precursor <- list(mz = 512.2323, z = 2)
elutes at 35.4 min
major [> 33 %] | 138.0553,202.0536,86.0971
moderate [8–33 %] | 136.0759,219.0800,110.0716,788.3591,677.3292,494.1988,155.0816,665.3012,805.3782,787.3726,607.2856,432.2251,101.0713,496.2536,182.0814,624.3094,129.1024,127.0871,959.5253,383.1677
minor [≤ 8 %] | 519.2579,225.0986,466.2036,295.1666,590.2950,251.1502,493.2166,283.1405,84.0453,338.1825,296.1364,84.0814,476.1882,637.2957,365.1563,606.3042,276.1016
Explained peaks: 182.0814 is y1+ +Y | 295.1666 is y2+ +L | 432.2251 is y3+ +H | 519.2579 is y4+ +S | 590.2950 is y5+ +A | 677.3292 is y6+ +S | 805.3782 is y7+ +Q | 219.0800 is b2+ +AM[Oxidation] | 365.1563 is b7++ | 787.3726 is y7-H2O+ | 788.3591 is y7-NH3+ | 155.0816 is b2-CH4SO+ | 283.1405 is b3-CH4SO+ | 665.3012 is b7-CH4SO+ | 225.0986 is internal SH | 251.1502 is internal HL | 276.1016 is internal M[Oxidation]Q | 296.1364 is internal ASH | 338.1825 is internal SHL | 383.1677 is internal SASH | 84.0453 is immonium Q-NH3 | 86.0971 is immonium L/I | 101.0713 is immonium Q | 110.0716 is immonium H | 136.0759 is immonium Y
Best match: AM[Oxidation]QSASHLY (99%)
Modified residues: oxidation on M2 | Formula: C43H66N12O15S | Precursor mass error: +0.9 ppm | Backbone bonds with an ion: 7 of 8 | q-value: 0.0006 | Protein's organism: Homo sapiens | Order not shown by the fragments: A1-M2

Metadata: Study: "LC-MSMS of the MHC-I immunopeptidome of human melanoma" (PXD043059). The biological material was derived from Homo sapiens. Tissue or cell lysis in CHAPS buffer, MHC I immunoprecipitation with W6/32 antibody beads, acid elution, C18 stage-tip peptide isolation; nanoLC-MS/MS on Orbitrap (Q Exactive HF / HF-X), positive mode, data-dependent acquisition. Recorded for this sample: extract: MHC class I immunoprecipitated peptides. These are peptides measured without any protease digest.